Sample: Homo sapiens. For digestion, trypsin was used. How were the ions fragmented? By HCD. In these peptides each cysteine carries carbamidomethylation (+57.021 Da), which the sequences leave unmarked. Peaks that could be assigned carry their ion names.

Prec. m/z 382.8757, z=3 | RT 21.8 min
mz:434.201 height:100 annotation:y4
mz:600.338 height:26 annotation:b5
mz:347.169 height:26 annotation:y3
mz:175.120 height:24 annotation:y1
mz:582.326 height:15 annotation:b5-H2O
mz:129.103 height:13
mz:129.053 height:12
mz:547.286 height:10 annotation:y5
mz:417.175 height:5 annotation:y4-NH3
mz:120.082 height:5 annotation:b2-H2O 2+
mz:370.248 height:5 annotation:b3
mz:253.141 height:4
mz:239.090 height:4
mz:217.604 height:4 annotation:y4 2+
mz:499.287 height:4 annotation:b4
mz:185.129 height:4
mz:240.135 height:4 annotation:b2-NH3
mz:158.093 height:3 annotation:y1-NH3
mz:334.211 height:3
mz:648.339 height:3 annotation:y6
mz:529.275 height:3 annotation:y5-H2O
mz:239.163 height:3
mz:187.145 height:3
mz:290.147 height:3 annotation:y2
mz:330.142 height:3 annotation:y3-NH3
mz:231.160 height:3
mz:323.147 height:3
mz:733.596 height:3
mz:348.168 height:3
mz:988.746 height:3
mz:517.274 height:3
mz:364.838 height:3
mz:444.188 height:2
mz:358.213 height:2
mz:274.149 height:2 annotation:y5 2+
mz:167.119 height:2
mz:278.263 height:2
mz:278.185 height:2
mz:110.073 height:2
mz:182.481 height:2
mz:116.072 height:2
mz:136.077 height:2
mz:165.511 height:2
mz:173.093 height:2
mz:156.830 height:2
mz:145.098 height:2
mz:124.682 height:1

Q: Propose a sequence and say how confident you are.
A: {"KQLETLSGDR": "99%"}

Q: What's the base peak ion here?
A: What appears at m/z 434.201 is y4, namely the last 4 residues (SGDR), charge 1+.

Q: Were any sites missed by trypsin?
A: The missed-cleavage count is 1, with no cut after K1.